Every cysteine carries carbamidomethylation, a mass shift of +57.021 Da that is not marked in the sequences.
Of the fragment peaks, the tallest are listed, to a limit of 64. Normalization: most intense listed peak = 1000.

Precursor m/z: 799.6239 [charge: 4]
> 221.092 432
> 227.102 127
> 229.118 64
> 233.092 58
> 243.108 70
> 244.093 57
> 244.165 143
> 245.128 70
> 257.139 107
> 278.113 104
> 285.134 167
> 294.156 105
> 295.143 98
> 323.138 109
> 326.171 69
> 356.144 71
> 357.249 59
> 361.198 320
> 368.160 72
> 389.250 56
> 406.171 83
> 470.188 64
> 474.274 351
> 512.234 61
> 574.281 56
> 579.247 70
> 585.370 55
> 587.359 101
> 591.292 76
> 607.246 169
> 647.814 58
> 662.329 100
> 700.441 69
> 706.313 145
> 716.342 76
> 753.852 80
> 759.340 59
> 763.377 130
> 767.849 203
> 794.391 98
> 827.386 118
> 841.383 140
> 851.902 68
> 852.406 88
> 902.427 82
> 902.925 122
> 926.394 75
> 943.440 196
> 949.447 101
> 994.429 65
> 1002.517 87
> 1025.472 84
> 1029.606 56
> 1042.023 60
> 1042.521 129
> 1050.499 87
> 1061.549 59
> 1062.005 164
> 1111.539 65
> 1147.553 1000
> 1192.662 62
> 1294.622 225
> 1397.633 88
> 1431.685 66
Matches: {"GYFPEENHVGYVTN[Deamidated]GVHFPTWTATEWR": "high"}
Modifications: deamidation on N14 | Theoretical neutral mass: 3194.4522 Da | Error: +4.5 ppm | Explained intensity: 61% | Bonds covered: 16 of 26 | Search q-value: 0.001 | Measured neutral mass: 3194.466 Da | Residues whose order the peaks leave open: G1-Y2, P4-H8, G10-V12, G15-V16, T24-E25, W26-R27
Fragment ions:
| m/z | ion |
|---|---|
| 361.198 | y2 |
| 591.292 | y4 |
| 662.329 | y5 |
| 763.377 | y6 |
| 949.447 | y7 |
| 1050.499 | y8 |
| 1147.553 | y9 |
| 574.281 | y9 2+ |
| 1294.622 | y10 |
| 647.814 | y10 2+ |
| 1431.685 | y11 |
| 716.342 | y11 2+ |
| 794.391 | y13 2+ |
| 851.902 | y14 2+ |
| 902.427 | y15 2+ |
| 1062.005 | y18 2+ |
| 1111.539 | y19 2+ |
| 943.440 | y24 3+ |
| 221.092 | b2 |
| 368.160 | b3 |
| 227.102 | int. PE |
| 244.093 | int. EN |
| 245.128 | int. FP |
| 257.139 | int. HF-CO |
| 285.134 | int. HF |
| 294.156 | int. HVG |
| 356.144 | int. PEE |
| 470.188 | int. PEEN |
| 607.246 | int. PEENH |
| 706.313 | int. PEENHV |
| 852.406 | y14 2+ isotope |
| 902.925 | y15 2+ isotope |

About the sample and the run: Proteins were proteolysed with trypsin. Setup: Q Exactive, HCD.